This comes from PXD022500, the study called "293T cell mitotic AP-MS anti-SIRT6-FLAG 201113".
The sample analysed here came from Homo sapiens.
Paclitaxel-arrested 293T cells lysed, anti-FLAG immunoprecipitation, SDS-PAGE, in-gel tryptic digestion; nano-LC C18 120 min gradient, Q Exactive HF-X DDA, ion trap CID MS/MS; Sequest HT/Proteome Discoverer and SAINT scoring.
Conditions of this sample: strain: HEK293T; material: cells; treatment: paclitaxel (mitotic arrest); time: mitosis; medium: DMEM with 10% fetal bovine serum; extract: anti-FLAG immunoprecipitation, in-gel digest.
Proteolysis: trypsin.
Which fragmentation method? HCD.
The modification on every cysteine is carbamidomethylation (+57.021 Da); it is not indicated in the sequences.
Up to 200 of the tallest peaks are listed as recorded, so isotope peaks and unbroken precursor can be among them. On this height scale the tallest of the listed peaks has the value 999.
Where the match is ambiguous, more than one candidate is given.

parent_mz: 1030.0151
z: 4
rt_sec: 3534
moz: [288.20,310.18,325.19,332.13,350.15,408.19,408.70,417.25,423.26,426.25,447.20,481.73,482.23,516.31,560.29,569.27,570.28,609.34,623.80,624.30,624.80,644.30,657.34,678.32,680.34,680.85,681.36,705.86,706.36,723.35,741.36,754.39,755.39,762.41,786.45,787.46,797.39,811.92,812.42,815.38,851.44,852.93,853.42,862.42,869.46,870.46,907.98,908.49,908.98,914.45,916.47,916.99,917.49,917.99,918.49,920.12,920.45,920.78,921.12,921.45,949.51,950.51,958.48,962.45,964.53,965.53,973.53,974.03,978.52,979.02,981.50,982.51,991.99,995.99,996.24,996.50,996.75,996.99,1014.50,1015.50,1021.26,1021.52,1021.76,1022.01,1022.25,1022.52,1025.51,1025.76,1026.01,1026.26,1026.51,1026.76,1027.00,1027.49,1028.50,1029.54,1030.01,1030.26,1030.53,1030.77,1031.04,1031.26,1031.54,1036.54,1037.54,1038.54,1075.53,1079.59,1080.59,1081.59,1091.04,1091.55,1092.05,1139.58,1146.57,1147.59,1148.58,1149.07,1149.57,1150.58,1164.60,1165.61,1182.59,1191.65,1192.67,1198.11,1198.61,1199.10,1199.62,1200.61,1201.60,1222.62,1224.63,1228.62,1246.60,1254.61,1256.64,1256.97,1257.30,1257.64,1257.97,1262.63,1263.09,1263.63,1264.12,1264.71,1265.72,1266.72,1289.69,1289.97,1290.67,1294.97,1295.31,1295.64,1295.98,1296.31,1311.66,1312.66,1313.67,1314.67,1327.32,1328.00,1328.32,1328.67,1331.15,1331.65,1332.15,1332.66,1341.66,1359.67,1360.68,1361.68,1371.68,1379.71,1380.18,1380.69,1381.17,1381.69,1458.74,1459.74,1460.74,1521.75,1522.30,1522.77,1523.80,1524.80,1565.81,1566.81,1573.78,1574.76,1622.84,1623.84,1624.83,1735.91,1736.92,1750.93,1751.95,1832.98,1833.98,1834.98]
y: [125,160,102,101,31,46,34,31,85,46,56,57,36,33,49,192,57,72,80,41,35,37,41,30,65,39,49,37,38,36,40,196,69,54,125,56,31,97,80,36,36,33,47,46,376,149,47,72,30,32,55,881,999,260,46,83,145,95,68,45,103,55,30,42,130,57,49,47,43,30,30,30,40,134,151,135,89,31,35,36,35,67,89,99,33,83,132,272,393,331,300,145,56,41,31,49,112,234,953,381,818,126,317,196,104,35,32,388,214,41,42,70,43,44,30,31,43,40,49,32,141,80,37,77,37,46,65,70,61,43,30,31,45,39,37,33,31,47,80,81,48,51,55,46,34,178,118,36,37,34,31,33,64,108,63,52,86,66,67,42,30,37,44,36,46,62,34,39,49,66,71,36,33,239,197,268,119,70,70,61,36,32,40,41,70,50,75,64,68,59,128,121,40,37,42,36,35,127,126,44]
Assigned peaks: y2 = 288.20, int. NLP = 325.19, b3-18 = 332.13, b3 = 350.15, b7^2 = 408.19, b7^2 13C = 408.70, y3 = 417.25, b8^2 = 481.73, b8^2 13C = 482.23, y4 = 516.31, b11^2 = 623.80, b11^2 13C = 624.30, b11^2 13C2 = 624.80, int. PDSHQL = 678.32, b12^2 = 680.34, b12^2 13C = 680.85, y7 = 786.45, b14^2 = 797.39, b7 = 815.38, y14^2 = 851.44, b15-18^2 = 852.93, b15-17^2 = 853.42, y15^2 = 907.98, y15^2 13C = 908.49, y15^2 13C2 = 908.98, y23^3 = 920.12, y23^3 13C = 920.45, y23^3 13C2 = 920.78, y23^3 13C3 = 921.12, y8 = 949.51, y8 13C = 950.51, b8 = 962.45, p-18^4 = 1025.51, p-17^4 = 1025.76, p-17^4 13C = 1026.01, p-17^4 13C2 = 1026.26, p-17^4 13C3 = 1026.51, p^4 = 1030.01, p^4 13C = 1030.26, y9 = 1036.54, y9 13C = 1037.54, y9 13C2 = 1038.54, b9 = 1075.53, y18^2 = 1091.04, y18^2 13C = 1091.55, y18^2 13C2 = 1092.05, y10-18 = 1146.57, y10-17 = 1147.59, y19^2 = 1148.58, y10 = 1164.60, y10 13C = 1165.61, y20^2 = 1198.11, y20^2 13C = 1198.61, b11 = 1246.60, y32^3 = 1256.64, y32^3 13C = 1256.97, y32^3 13C2 = 1257.30, y32^3 13C3 = 1257.64, y21^2 = 1262.63, b22-17^2 = 1264.12, y33^3 = 1294.97, y33^3 13C = 1295.31, y33^3 13C2 = 1295.64, y33^3 13C3 = 1295.98, y11 = 1311.66, y11 13C = 1312.66, y11 13C2 = 1313.67, y11 13C3 = 1314.67, y34^3 = 1327.32, y22^2 = 1331.15, y22^2 13C = 1331.65, y22^2 13C2 = 1332.15, b12-18 = 1341.66, b12 = 1359.67, b12 13C = 1360.68, b12 13C2 = 1361.68, y12 = 1458.74, y12 13C = 1459.74, y12 13C2 = 1460.74, y26^2 = 1521.75, y13 = 1573.78
Peptide: HPDSHQLFIGNLPHEVDKSELKDFFQSYGNVVELR with a sodium ion in place of a proton (+21.982 Da) (unlocalised) [fairly high, 90%]
From protein: Ras GTPase-activating protein-binding protein 1 (G3BP1, Q13283)
Location: 336-370
Organism: Homo sapiens